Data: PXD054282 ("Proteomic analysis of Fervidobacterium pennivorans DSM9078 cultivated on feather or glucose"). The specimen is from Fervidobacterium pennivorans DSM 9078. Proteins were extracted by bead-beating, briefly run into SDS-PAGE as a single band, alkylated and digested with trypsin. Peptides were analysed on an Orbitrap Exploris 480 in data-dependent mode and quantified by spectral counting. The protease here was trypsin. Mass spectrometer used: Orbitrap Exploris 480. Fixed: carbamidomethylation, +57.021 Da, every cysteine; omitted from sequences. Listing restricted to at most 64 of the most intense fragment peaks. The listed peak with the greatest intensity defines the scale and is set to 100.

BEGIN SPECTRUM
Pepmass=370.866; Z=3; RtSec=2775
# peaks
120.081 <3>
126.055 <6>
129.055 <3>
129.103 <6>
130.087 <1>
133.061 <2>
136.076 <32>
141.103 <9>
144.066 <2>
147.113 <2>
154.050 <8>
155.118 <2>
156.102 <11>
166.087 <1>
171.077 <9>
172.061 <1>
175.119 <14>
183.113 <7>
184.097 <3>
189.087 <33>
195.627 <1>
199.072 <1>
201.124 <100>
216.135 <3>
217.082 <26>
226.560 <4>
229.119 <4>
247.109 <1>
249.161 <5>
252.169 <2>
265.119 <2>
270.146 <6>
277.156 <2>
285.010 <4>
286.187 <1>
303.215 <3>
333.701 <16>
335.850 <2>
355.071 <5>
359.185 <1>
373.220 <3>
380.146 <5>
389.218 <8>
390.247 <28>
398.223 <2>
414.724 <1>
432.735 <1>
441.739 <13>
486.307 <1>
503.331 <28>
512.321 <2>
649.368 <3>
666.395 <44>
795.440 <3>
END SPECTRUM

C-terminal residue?
R, that is, arginine.

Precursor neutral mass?
That works out to 1109.576 Da: (m/z − 1.00728) × 3.

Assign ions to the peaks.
{"imm. Y": 136.076, "y1": 175.119, "internal SE-CO": 189.087, "y3(2+)": 195.627, "internal SE-H2O": 199.072, "a2": 201.124, "internal SK": 216.135, "internal SE": 217.082, "b2": 229.119, "internal YL-CO": 249.161, "y4(2+)": 252.169, "internal YL": 277.156, "y2-NH3": 286.187, "y2": 303.215, "y5(2+)": 333.701, "y3-NH3": 373.220, "internal SEY": 380.146, "y6-H2O(2+)": 389.218, "y3": 390.247, "y6(2+)": 398.223, "y7-H2O(2+)": 432.735, "y7(2+)": 441.739, "y4-NH3": 486.307, "y4": 503.331, "y5-NH3": 649.368, "y5": 666.395, "y6": 795.440}

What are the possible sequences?
DISEYLSKR (0.99)

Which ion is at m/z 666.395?
m/z 666.395 is labelled y5, which refers to the last 5 residues (YLSKR), charge 1+.

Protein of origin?
Alcohol dehydrogenase, class IV (Ferpe_1767, H9UE77), residues 32 to 40.

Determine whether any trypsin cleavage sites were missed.
The peptide has 1, after K8.

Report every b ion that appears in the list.
b2.